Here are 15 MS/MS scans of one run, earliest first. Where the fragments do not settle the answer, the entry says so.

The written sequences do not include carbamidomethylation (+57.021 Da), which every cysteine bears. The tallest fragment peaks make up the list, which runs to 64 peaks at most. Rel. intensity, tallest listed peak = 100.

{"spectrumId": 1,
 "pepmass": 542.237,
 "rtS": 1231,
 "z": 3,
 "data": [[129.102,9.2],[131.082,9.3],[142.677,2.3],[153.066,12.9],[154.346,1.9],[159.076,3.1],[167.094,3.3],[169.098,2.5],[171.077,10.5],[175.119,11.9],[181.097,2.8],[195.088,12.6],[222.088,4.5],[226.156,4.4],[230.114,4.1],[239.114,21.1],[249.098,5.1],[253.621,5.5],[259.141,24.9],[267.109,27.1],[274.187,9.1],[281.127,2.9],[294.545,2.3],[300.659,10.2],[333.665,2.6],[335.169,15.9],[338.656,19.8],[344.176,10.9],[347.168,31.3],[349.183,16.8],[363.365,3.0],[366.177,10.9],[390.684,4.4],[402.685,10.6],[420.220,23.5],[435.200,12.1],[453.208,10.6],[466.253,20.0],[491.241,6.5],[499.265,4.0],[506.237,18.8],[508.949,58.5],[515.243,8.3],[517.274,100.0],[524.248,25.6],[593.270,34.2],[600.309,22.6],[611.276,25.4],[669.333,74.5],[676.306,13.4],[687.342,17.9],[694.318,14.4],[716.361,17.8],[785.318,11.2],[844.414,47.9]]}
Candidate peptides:
1. HEVSASTQST(ph)PASSR (confidence 0.98)
PTMs: phosphorylation on T10
Monoisotopic mass: 1623.6890 Da
Taxon: Homo sapiens
Peak identities: 131.082 (internal-SA-CO), 159.076 (internal-SA), 169.098 (internal-PA), 175.119 (y1), 230.114 (internal-TQ), 239.114 (a2), 249.098 (b2-H2O), 253.621 (b5-H2O^2), 259.141 (y5^2), 267.109 (b2), 300.659 (y6-H3PO4^2), 344.176 (y7-H3PO4^2), 349.183 (y3), 366.177 (b3), 420.220 (y4), 435.200 (b4-H2O), 453.208 (b4), 499.265 (y5-H2O), 506.237 (b5-H2O), 517.274 (y5), 524.248 (b5), 593.270 (b6-H2O), 600.309 (y6-H3PO4), 611.276 (b6), 687.342 (y7-H3PO4), 694.318 (b7-H2O), 785.318 (y7)

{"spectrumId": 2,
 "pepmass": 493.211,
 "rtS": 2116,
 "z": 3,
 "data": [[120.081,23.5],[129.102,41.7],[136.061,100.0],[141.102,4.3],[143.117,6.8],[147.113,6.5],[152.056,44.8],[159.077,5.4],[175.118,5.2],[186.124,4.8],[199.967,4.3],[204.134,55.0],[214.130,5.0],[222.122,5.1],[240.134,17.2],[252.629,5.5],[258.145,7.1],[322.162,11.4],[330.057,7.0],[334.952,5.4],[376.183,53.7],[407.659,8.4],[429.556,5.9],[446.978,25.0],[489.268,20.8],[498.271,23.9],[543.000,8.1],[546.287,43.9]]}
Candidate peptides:
1. EKGSFS(ph)DTGLGDGK (confidence 0.55)
2. EKGS(ph)FSDTGLGDGK (confidence 0.35)
3. none of these (confidence 0.10)
The fragments leave the site open.
Taxon: Homo sapiens
Peak identities under the best match: 120.081 (immonium F), 129.102 (y1-H2O), 147.113 (y1), 159.077 (internal-TG), 186.124 (y2-H2O), 204.134 (y2), 240.134 (b2-H2O), 258.145 (b2), 376.183 (y4), 489.268 (y5), 546.287 (y6)

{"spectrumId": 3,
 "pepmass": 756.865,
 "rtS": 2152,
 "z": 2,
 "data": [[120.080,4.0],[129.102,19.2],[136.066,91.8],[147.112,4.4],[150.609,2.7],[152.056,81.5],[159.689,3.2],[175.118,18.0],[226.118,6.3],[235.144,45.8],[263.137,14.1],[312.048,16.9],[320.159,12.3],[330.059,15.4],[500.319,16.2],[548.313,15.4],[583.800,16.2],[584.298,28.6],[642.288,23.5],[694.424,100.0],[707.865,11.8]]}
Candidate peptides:
1. YVGFGNT(ph)PPPQKK (confidence 0.90)
PTMs: phosphorylation on T7
Monoisotopic mass: 1511.7174 Da
Taxon: Homo sapiens
Peak identities: 120.080 (immonium F), 129.102 (y1-H2O), 147.112 (y1), 235.144 (a2), 263.137 (b2), 320.159 (b3), 500.319 (y4), 694.424 (y6), 707.865 (prec-H3PO4^2)

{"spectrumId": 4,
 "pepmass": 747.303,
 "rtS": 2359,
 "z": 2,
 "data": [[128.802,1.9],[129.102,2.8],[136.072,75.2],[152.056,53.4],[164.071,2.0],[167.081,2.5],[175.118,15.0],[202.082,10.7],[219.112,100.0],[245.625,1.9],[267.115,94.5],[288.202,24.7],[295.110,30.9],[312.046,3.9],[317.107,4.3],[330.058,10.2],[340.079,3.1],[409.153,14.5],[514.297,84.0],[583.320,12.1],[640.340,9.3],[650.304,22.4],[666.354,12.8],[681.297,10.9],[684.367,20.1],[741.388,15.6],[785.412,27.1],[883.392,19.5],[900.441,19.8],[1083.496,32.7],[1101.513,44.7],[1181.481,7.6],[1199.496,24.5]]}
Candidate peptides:
1. YMNSDTTS(ph)PELR (confidence 0.99)
PTMs: phosphorylation on S8
Monoisotopic mass: 1492.5905 Da
Taxon: Homo sapiens
Peak identities: 175.118 (y1), 202.082 (internal-NS), 267.115 (a2), 288.202 (y2), 295.110 (b2), 317.107 (internal-NSD), 409.153 (b3), 514.297 (y4), 583.320 (y5-H3PO4), 681.297 (y5), 684.367 (y6-H3PO4), 785.412 (y7-H3PO4), 883.392 (y7), 900.441 (y8-H3PO4), 1101.513 (y10-H3PO4), 1181.481 (y10-H2O), 1199.496 (y10)

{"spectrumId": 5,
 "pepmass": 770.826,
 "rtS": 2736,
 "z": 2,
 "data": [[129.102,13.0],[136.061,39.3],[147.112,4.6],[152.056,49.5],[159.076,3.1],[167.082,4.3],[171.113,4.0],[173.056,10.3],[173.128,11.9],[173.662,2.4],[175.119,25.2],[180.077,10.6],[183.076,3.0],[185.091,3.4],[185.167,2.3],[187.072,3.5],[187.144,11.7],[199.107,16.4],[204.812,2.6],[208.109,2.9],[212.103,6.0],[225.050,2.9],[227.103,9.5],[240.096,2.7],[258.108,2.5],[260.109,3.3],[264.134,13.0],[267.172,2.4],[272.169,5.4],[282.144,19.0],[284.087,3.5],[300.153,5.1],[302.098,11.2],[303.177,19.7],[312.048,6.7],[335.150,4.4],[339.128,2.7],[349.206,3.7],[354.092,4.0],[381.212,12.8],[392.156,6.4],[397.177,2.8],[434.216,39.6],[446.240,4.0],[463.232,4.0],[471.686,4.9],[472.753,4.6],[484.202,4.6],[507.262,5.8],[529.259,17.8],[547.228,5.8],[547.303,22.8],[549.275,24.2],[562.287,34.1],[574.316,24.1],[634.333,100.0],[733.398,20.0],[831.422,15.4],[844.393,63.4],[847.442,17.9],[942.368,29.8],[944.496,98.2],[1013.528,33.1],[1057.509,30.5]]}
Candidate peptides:
1. DGEQS(ph)PNVSLMQR (confidence 0.99)
PTMs: phosphorylation on S5
Monoisotopic mass: 1539.6389 Da
Taxon: Homo sapiens
Peak identities: 159.076 (internal-GE-CO), 173.056 (b2), 175.119 (y1), 187.072 (internal-GE), 212.103 (internal-PN), 240.096 (internal-EQ-H2O), 258.108 (internal-EQ), 260.109 (internal-MQ), 284.087 (b3-H2O), 302.098 (b3), 303.177 (y2), 434.216 (y3), 472.753 (y8^2), 507.262 (y9-H3PO4^2), 547.303 (y4), 634.333 (y5), 733.398 (y6), 847.442 (y7), 944.496 (y8), 1013.528 (y9-H3PO4)

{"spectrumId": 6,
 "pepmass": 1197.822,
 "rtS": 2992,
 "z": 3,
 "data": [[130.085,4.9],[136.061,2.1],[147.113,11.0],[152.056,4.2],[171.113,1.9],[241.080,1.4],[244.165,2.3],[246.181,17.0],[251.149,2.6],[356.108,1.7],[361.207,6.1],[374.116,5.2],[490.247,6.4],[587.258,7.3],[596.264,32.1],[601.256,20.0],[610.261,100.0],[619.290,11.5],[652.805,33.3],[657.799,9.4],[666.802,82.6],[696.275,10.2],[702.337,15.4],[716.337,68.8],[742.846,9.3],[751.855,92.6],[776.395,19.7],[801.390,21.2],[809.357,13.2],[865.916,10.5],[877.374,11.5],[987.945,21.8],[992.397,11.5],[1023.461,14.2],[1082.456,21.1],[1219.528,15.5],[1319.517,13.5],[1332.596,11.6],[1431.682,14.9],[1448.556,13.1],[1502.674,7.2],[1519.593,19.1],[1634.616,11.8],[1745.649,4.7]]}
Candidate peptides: no reliable match

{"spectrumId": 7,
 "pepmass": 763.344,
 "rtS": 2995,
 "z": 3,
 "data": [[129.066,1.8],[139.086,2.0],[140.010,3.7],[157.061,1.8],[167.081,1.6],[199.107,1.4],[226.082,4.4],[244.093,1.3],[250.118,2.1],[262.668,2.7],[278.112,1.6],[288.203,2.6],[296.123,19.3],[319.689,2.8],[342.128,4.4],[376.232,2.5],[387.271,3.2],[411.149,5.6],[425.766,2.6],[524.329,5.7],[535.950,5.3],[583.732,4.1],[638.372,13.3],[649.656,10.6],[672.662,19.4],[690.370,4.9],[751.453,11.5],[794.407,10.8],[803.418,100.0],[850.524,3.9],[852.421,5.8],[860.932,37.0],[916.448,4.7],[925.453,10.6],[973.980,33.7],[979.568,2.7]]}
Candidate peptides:
1. SSS(ph)PEDPERDEEVLNHVLR (confidence 0.45)
2. SS(ph)SPEDPERDEEVLNHVLR (confidence 0.30)
3. S(ph)SSPEDPERDEEVLNHVLR (confidence 0.20)
The fragments leave the site open.
Taxon: Homo sapiens
Peak identities under the best match: 157.061 (b2-H2O), 244.093 (b3-H3PO4), 262.668 (y4^2), 288.203 (y2), 319.689 (y5^2), 342.128 (internal-PED), 376.232 (y6^2), 387.271 (y3), 425.766 (y7^2), 524.329 (y4), 638.372 (y5), 649.656 (y16^3), 690.370 (y11^2), 751.453 (y6), 794.407 (y13-H2O^2), 803.418 (y13^2), 850.524 (y7), 852.421 (y14-NH3^2), 860.932 (y14^2), 916.448 (y15-H2O^2), 925.453 (y15^2), 973.980 (y16^2), 979.568 (y8)

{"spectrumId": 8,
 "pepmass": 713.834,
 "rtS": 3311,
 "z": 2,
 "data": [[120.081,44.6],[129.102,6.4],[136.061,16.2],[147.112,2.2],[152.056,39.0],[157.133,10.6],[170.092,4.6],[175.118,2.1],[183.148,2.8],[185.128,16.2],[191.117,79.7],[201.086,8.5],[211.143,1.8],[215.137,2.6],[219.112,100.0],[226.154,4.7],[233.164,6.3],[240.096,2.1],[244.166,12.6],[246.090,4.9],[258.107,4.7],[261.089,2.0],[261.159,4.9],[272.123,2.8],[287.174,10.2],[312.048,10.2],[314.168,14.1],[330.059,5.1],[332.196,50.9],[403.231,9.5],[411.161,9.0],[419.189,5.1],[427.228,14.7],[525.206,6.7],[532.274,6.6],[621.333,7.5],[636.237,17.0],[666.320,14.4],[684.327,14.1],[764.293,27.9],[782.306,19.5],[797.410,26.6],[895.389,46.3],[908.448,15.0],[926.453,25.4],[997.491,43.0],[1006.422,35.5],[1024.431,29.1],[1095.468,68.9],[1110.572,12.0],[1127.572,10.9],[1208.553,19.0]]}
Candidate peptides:
1. AFLAELEQNS(ph)PK (confidence 0.99)
PTMs: phosphorylation on S10
Monoisotopic mass: 1425.6541 Da
Taxon: Homo sapiens
Peak identities: 120.081 (immonium F), 129.102 (y1-H2O), 147.112 (y1), 157.133 (internal-LA-CO), 185.128 (internal-LA), 191.117 (a2), 201.086 (internal-AE), 219.112 (b2), 226.154 (y2-H2O), 233.164 (internal-FL-CO), 240.096 (internal-EQ-H2O), 244.166 (y2), 258.107 (internal-EQ), 261.159 (internal-FL), 314.168 (internal-LAE), 332.196 (b3), 403.231 (b4), 411.161 (y3), 427.228 (y4-H3PO4), 525.206 (y4), 532.274 (b5), 636.237 (y5-NH3), 684.327 (y6-H3PO4), 764.293 (y6-H2O), 782.306 (y6), 797.410 (y7-H3PO4), 895.389 (y7), 926.453 (y8-H3PO4), 997.491 (y9-H3PO4), 1006.422 (y8-H2O), 1024.431 (y8), 1095.468 (y9), 1110.572 (y10-H3PO4), 1208.553 (y10)

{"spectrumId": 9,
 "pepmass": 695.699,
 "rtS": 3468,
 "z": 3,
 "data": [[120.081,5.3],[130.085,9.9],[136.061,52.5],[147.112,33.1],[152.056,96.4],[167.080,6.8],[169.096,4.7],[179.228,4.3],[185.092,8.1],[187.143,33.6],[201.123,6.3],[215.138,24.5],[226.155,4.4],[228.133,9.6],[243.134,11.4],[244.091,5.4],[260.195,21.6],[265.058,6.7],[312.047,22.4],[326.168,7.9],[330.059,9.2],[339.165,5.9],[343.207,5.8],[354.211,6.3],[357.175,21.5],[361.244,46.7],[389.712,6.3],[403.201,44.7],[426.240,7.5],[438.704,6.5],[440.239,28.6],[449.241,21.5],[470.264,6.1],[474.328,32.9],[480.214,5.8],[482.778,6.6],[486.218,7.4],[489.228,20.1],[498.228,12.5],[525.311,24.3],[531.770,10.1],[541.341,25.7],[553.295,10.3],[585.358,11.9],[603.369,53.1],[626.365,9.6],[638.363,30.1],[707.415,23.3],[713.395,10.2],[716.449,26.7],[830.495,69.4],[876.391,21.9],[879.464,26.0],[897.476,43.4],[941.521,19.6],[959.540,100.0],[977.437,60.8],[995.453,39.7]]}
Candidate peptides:
1. VSRLS(ph)TSTTIENIEITIK (confidence 0.45)
2. VSRLSTS(ph)TTIENIEITIK (confidence 0.20)
3. VS(ph)RLSTSTTIENIEITIK (confidence 0.10)
4. VSRLST(ph)STTIENIEITIK (confidence 0.10)
The fragments leave the site open.
Taxon: Homo sapiens
Peak identities under the best match: 130.085 (y1-NH3), 147.112 (y1), 169.096 (b2-H2O), 187.143 (internal-TI-CO), 215.138 (internal-TI), 228.133 (internal-NI), 243.134 (internal-IE), 244.091 (internal-EN), 260.195 (y2), 339.165 (internal-IEN-H2O), 343.207 (b3), 357.175 (internal-IEN), 361.244 (y3), 474.328 (y4), 486.218 (internal-ENIE), 498.228 (b9-H2O^2), 525.311 (b5-H3PO4), 585.358 (y5-H2O), 603.369 (y5), 626.365 (b6-H3PO4), 713.395 (b7-H3PO4), 716.449 (y6), 830.495 (y7), 941.521 (y8-H2O), 959.540 (y8), 995.453 (b9-H2O)

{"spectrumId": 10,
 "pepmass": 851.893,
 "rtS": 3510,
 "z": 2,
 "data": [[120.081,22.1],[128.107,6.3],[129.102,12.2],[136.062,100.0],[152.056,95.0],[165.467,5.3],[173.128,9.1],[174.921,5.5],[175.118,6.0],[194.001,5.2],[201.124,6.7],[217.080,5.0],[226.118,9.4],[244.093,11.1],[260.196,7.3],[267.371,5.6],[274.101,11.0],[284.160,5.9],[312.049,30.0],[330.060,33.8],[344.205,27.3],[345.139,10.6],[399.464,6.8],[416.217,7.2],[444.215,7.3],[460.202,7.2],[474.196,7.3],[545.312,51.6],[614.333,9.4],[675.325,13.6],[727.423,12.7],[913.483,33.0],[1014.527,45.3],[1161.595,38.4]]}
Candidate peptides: not identified

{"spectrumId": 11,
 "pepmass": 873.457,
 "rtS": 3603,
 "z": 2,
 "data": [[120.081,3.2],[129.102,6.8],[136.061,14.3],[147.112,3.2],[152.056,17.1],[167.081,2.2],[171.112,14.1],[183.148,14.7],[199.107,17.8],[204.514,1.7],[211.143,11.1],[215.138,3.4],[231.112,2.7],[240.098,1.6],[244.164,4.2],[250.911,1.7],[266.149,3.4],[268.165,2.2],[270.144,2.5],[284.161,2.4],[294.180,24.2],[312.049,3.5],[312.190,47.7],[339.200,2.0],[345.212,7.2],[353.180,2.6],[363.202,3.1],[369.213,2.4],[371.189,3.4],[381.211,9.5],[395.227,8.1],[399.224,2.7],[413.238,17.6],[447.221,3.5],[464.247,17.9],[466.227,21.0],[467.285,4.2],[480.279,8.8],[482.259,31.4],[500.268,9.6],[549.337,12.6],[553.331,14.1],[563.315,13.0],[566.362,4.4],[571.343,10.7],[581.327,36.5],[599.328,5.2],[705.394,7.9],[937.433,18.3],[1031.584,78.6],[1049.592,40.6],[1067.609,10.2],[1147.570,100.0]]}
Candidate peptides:
1. TPITSVPLGPLASS(ph)PTK (confidence 0.70)
2. TPITSVPLGPLAS(ph)SPTK (confidence 0.25)
The fragments leave the site open.
Taxon: Homo sapiens
Peak identities under the best match: 129.102 (y1-H2O), 147.112 (y1), 171.112 (a2), 183.148 (internal-PI-CO), 199.107 (b2), 211.143 (internal-PI), 215.138 (internal-IT), 266.149 (internal-SVP-H2O), 268.165 (internal-PLG), 284.161 (internal-SVP), 294.180 (b3-H2O), 312.190 (b3), 339.200 (internal-GPLA), 345.212 (y3), 369.213 (internal-PLAS), 395.227 (b4-H2O), 399.224 (internal-PITS), 413.238 (b4), 482.259 (b5-H2O), 500.268 (b5), 549.337 (internal-PLGPLA), 581.327 (b6-H2O), 937.433 (y9), 1049.592 (y11-H3PO4), 1147.570 (y11)

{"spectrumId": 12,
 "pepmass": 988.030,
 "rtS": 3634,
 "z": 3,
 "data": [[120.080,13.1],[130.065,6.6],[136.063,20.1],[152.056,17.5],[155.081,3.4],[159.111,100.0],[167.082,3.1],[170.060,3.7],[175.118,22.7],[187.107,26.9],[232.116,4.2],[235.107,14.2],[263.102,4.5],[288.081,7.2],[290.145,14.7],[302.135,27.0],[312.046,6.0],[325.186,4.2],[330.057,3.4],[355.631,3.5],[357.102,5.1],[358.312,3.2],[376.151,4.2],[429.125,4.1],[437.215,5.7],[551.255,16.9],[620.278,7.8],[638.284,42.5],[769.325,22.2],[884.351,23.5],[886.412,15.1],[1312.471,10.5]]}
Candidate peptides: unknown

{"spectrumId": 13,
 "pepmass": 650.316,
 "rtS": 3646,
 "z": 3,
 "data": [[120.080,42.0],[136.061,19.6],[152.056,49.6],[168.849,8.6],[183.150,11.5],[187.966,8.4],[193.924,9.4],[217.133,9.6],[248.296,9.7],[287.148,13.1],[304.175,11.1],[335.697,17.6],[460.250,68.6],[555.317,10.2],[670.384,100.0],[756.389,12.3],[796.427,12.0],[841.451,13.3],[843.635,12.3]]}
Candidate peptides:
1. FRPFTFSQST(ph)PIGLDR (confidence 0.30)
2. FRPFTFSQS(ph)TPIGLDR (confidence 0.25)
3. FRPFTFS(ph)QSTPIGLDR (confidence 0.20)
4. FRPFT(ph)FSQSTPIGLDR (confidence 0.10)
The fragments leave the site open.
Taxon: Homo sapiens
Peak identities under the best match: 120.080 (immonium F), 287.148 (b2-NH3), 304.175 (b2), 335.697 (y6^2), 460.250 (y4), 555.317 (y5-H2O), 670.384 (y6)

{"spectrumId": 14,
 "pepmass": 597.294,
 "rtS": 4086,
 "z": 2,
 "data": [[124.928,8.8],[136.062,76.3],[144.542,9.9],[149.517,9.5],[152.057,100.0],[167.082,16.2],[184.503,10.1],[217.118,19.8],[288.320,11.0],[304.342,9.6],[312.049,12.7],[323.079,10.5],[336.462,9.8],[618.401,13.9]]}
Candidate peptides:
1. VS(ph)PLNLSSVTP (confidence 0.30)
2. VSPLNLSS(ph)VTP (confidence 0.15)
3. VSPLNLS(ph)SVTP (confidence 0.15)
4. none of these (confidence 0.40)
The fragments leave the site open.
Peak identities under the best match: 217.118 (y2)

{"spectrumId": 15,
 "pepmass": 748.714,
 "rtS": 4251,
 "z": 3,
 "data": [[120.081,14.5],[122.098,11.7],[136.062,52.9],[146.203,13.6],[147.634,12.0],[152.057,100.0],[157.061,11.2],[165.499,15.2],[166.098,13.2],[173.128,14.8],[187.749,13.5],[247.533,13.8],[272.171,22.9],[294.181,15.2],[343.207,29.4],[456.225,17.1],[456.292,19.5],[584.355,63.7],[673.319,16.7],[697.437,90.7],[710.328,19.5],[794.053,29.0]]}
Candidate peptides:
1. T(ph)PLTQDPASITDNLLQLPAR (confidence 0.60)
2. TPLTQDPASIT(ph)DNLLQLPAR (confidence 0.15)
3. TPLTQDPAS(ph)ITDNLLQLPAR (confidence 0.10)
The fragments leave the site open.
Taxon: Homo sapiens
Peak identities under the best match: 294.181 (b3-H3PO4), 343.207 (y3), 456.292 (y4), 584.355 (y5), 697.437 (y6)

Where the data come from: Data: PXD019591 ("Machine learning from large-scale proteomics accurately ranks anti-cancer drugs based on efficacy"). Material from Homo sapiens was analysed. Sample conditions: material: cancer cell line. Digestion enzyme: trypsin. Measured on Q Exactive Plus.